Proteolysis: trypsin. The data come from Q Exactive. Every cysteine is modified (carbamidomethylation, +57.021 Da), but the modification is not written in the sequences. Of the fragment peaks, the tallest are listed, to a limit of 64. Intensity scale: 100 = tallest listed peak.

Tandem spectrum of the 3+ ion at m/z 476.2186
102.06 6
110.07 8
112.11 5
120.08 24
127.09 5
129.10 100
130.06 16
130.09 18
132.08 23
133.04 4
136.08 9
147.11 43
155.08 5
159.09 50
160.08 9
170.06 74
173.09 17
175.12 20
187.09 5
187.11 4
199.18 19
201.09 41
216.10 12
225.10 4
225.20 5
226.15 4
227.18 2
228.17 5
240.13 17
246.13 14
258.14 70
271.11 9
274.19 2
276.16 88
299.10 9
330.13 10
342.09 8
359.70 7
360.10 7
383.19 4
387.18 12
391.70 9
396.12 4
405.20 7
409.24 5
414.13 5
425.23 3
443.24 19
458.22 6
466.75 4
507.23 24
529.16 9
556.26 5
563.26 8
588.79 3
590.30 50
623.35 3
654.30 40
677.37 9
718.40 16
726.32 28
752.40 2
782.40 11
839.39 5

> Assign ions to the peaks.
- 175.12: y1
- 507.23: y4
- 654.30: y5
- 782.40: y6
- 391.70: y6++
- 556.26: y9++
- 443.24: y4-CH4SO
- 590.30: y5-CH4SO
- 718.40: y6-CH4SO
- 359.70: y6-CH4SO++
- 383.19: y6-NH3++
- 102.06: immonium E
- 120.08: immonium F
- 159.09: immonium W

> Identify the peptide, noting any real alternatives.
WEDDVKFGM[Oxidation]QR
Confidence: 0.99

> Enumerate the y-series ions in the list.
y1, y4, y5, y6 and y9.